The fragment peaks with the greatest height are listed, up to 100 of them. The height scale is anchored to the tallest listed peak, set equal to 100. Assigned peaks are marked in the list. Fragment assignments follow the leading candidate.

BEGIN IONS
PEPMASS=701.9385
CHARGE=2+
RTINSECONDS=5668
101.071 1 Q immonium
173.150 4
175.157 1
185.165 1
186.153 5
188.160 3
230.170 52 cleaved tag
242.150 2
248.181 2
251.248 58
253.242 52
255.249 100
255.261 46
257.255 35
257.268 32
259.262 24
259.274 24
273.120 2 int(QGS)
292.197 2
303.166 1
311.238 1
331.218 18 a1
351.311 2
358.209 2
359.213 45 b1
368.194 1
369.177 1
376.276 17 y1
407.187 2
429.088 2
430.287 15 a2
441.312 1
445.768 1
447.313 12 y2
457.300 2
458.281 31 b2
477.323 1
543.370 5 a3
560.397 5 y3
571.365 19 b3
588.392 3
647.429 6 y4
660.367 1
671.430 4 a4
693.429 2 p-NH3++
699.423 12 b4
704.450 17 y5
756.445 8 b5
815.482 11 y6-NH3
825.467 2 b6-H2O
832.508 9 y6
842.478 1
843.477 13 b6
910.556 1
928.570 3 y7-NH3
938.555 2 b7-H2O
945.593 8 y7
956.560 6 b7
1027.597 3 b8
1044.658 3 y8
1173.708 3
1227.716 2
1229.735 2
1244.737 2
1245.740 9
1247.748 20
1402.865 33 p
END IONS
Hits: {"[+229.1629]-EVLQGSLAK[+229.1629]": "99%"}
PTMs: a TMT 6/10/11-plex tag on the N-terminus and a TMT 6/10/11-plex tag on K9; Elemental formula: C57[13C]8H113N13[15N]2O18; Matched intensity: 45%; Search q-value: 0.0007; Order not shown by the fragments: none

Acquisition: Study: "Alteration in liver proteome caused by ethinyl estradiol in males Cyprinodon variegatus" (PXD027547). This sample is of Cyprinodon variegatus origin. Recorded for this sample: run type: fraction series; material: liver; sex: male; TMT mix: 5 ethinyl estradiol 100 ng/L pools and 5 solvent control (DMSO) pools; time: 7 days exposure. Digestion: trypsin. Instrument used: LTQ Orbitrap Elite.